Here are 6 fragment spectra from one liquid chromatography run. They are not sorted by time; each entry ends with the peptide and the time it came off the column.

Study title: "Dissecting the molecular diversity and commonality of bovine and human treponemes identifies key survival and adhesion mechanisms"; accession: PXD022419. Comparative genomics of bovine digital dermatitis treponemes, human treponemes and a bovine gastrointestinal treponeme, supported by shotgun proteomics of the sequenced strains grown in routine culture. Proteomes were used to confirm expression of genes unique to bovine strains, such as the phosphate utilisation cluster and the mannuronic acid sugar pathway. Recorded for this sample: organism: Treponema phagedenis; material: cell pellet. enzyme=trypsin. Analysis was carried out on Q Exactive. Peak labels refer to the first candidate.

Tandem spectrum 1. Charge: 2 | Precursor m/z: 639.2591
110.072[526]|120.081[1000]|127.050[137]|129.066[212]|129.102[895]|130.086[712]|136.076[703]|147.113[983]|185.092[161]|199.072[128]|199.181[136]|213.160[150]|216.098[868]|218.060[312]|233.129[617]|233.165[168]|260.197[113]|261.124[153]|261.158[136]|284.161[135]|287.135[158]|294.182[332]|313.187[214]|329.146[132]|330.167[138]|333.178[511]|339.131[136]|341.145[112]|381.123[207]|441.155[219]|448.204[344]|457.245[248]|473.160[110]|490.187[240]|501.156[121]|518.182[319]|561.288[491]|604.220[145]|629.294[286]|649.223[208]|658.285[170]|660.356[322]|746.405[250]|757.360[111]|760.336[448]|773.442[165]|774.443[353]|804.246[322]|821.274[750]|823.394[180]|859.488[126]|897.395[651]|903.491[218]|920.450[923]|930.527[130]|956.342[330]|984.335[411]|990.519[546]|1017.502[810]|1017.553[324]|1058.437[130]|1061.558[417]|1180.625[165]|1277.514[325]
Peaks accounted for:
  120.081 imm F
  147.113 y1
  129.102 y1-H2O
  821.274 b7
  130.086 y1-NH3
  136.076 imm Y
  897.395 y7
  110.072 imm H
  760.336 y6
  984.335 b8
  294.182 y2
  956.342 a8
  1277.514 precursor
  518.182 b4
  218.060 b2
  629.294 y5
  457.245 y3
  490.187 a4
  441.155 internal HMGD
  649.223 b5
  381.123 b3
Assignment: C(+57.02)GYHMGDYFK (0.99)
RT (min): 40.1

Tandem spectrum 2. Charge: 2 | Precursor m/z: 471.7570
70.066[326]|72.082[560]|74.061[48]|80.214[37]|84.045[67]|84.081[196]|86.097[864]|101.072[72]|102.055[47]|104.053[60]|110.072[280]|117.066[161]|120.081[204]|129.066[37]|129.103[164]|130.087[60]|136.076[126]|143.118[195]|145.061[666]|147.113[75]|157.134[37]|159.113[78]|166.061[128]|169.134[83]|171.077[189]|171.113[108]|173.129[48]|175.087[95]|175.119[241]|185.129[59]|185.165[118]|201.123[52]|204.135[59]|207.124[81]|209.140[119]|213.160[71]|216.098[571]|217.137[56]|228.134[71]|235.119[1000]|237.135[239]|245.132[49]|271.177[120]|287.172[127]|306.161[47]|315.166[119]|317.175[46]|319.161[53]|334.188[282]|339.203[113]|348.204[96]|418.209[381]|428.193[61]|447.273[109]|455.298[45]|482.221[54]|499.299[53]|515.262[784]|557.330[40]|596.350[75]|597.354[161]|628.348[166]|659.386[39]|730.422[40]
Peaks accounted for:
  235.119 internal PH
  86.097 imm L/I
  515.262 y4
  145.061 b2
  216.098 b3
  72.082 imm V
  418.209 y3
  70.066 imm P
  334.188 internal PHV
  110.072 imm H
  237.135 internal HV
  143.118 internal AV-CO
  628.348 y5
  117.066 a2
  287.172 a4
  136.076 imm Y
  209.140 internal HV-CO
  315.166 b4
  185.165 internal VI-CO
  447.273 internal VIPH
  171.113 internal AV
  348.204 internal IPH
  207.124 internal PH-CO
  101.072 internal GA-CO
  228.134 internal GAV
  213.160 internal VI
  129.066 internal GA
Assignment: SGAVIPHVY (0.95)
RT (min): 42.2

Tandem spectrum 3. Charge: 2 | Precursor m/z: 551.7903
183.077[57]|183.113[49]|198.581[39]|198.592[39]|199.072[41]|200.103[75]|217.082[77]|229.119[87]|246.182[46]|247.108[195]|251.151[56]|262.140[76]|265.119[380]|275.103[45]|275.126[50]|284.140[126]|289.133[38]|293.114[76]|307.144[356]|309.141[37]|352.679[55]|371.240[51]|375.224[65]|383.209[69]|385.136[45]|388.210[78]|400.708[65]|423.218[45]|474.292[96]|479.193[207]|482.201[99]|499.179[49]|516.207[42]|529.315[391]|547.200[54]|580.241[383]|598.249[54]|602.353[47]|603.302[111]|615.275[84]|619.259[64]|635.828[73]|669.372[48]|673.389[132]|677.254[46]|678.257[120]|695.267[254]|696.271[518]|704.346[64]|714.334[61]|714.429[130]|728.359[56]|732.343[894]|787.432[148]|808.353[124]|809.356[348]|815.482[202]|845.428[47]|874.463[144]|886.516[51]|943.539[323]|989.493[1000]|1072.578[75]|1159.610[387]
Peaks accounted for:
  989.493 y9
  787.432 y7
  874.463 y8
  673.389 y6
  474.292 y4
  229.119 b2
  262.140 y2
  375.224 y3
  728.359 b7
  602.353 y5
Assignment: IN(+0.98)SNAQVIDK (0.99)
RT (min): 28.4

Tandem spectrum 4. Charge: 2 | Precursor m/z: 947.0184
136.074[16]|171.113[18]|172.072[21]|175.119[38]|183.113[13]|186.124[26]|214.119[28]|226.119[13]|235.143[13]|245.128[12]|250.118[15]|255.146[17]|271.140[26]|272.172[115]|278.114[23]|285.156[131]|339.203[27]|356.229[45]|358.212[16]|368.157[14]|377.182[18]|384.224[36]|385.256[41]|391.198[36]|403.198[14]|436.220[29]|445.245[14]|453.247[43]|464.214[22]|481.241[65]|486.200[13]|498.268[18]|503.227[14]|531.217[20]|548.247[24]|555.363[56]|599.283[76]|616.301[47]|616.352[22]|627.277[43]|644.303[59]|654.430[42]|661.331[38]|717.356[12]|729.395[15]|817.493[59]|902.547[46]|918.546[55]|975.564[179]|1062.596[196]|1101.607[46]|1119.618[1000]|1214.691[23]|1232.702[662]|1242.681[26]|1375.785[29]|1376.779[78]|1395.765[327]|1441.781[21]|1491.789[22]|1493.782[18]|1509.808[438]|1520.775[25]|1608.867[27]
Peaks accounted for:
  1119.618 y10
  1232.702 y11
  1509.808 y13
  1395.765 y12
  1062.596 y9
  975.564 y8
  285.156 b3
  272.172 y2
  481.241 b5-NH3
  644.303 b6-NH3
  817.493 y6
  555.363 y4
  918.546 y7
  1101.607 y10-H2O
  356.229 a4
  654.430 y5
  385.256 y3
  175.119 y1
  661.331 b6
  391.198 internal NYL
  384.224 b4
  214.119 internal NV
  1608.867 y14
  271.140 internal GNV
  186.124 internal NV-CO
  1214.691 y11-H2O
  278.114 internal NY
  1491.789 y13-H2O
  172.072 internal GN
  498.268 b5
  171.113 b2
  377.182 internal VNY
  255.146 y2-NH3
  136.074 imm Y
  250.118 internal NY-CO
Assignment: IGNVNYLGSGTYVK(+42.01)IPR (0.90)
RT (min): 57.9

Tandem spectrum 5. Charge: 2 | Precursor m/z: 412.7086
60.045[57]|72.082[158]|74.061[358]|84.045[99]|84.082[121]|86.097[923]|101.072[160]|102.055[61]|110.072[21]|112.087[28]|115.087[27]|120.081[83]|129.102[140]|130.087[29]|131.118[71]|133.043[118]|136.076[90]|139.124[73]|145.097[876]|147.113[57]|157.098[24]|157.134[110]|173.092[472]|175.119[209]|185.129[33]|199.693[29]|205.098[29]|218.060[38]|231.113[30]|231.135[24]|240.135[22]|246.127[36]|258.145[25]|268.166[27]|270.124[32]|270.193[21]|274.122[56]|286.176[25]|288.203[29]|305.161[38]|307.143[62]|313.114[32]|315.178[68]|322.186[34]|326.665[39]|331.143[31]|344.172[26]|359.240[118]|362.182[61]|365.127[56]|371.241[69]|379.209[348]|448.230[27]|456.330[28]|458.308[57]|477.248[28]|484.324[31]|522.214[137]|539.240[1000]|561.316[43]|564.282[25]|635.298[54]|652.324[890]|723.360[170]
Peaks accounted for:
  539.240 y4
  86.097 imm L/I
  652.324 y5
  145.097 a2
  173.092 b2
  74.061 a1
  379.209 y3
  175.119 y1
  723.360 y6
  522.214 y4-NH3
  133.043 imm C(cam)
  157.134 internal AL-CO
  120.081 imm F
  362.182 y6++
  274.122 internal LC(+57.02)
  365.127 internal C(+57.02)GF
  635.298 y5-NH3
  326.665 y5++
  305.161 y2-NH3
  218.060 internal C(+57.02)G
  246.127 internal LC(+57.02)-CO
  322.186 y2
  185.129 internal AL
  270.124 y4++
  331.143 internal LC(+57.02)G
  205.098 internal GF
  112.087 imm R-NH3
  268.166 b3-H2O
  286.176 b3
Assignment: TALC(+57.02)GFR (0.99)
RT (min): 32.8

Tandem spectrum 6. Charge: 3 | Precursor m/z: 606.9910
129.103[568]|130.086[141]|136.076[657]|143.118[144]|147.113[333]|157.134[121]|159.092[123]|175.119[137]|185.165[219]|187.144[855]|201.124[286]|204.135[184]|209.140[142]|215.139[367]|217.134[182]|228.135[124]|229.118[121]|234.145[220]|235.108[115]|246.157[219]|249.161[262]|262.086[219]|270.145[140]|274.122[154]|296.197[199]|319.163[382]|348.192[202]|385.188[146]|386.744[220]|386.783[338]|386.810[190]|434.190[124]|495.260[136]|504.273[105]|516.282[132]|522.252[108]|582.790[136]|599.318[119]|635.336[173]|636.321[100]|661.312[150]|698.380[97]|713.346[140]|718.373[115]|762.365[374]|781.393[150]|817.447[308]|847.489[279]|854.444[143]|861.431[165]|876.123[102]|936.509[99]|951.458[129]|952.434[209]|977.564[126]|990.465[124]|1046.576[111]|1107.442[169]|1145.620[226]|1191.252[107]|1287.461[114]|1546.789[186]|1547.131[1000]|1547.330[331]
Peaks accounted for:
  187.144 a2
  129.103 y1-H2O
  319.163 y3
  762.365 y7
  215.139 b2
  147.113 y1
  204.135 y2
  861.431 y8
  661.312 y6
  130.086 y1-NH3
  516.282 b5
  990.465 y9
  434.190 y4
  599.318 b6-H2O
Assignment: TLPFGTLVEVTNLDN(+0.98)GK (0.99)
RT (min): 71.7